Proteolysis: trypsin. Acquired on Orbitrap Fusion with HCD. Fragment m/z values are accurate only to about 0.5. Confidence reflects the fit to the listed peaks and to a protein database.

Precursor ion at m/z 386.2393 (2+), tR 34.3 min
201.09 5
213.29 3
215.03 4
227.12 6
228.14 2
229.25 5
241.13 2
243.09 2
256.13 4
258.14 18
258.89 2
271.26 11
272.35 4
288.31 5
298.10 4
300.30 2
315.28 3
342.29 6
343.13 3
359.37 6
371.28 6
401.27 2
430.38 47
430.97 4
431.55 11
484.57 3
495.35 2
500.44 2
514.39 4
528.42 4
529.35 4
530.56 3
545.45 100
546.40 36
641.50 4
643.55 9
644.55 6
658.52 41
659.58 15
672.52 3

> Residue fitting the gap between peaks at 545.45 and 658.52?
The gap amounts to 113.07; the matching residue is leucine or isoleucine (L/I) at residue mass 113.08.

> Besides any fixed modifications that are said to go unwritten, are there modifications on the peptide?
Modifications to report: none.

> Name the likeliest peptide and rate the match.
LLDAAIR, 0.85; alternatively ILDALAR, 0.10
The fragments do not clearly separate these candidates.

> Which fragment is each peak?
288.31 y2; 359.37 y3; 430.38 y4; 545.45 y5; 658.52 y6; 271.26 y2-NH3; 528.42 y5-NH3; 641.50 y6-NH3; 546.40 y5+i; 659.58 y6+i

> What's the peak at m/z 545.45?
Assignment for m/z 545.45: y5, i.e. the last 5 residues (DAAIR), charge 1+.